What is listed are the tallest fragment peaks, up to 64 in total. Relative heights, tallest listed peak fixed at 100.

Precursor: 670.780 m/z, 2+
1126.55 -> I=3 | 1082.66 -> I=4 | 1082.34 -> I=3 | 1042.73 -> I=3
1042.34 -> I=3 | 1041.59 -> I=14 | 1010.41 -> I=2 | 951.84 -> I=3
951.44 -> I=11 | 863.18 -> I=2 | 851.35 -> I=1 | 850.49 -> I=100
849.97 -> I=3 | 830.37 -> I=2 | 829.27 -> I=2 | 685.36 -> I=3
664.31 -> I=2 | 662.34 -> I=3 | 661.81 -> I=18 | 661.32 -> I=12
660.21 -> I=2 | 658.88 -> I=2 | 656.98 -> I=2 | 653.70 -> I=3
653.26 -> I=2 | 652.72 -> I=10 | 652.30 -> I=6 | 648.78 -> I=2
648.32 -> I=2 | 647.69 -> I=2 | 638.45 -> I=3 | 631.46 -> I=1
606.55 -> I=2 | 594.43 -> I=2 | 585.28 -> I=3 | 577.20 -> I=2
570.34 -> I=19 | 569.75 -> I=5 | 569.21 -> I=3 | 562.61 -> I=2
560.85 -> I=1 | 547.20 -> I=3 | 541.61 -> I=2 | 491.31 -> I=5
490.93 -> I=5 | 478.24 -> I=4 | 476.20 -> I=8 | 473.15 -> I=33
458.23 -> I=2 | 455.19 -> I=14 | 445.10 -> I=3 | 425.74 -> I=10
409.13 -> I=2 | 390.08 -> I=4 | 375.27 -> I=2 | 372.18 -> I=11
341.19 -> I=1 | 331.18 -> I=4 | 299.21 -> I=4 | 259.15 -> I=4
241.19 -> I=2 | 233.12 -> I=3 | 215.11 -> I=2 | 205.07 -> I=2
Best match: EEMTPDC[Carbamidomethyl]FGVR (0.99)
Calculated mass: 1339.5537 Da
Intensity explained: 61%
Cleavages seen: 6 of 10
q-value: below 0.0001
Protein match: Enoyl reductase (ER) domain-containing protein (AB1Y20_000093, A0AB34K769)
Protein's organism: Prymnesium parvum
Residues whose order the peaks leave open: P5-D6, G9-R11
Fragment ions: 850.49 (y7), 473.15 (b4-H2O), 570.34 (b5-H2O), 661.81 (precursor-H2O^2+), 951.44 (y8), 372.18 (b3-H2O), 425.74 (y7^2+), 476.20 (y8^2+), 491.31 (b4), 478.24 (y4), 1082.66 (y9), 331.18 (y3), 259.15 (b2), 390.08 (b3), 638.45 (y5), 685.36 (b6-H2O), 851.35 (y7 M+1)

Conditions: The material is from Prymnesium parvum. Sample conditions: strain: 12B1; material: lyophilized cell pellet; extract: tryptic peptides (urea/SDS lysate). Protease used: trypsin. The spectra come from Orbitrap Fusion, and fragmentation was by CID. Fragment m/z values are accurate only to about 0.5.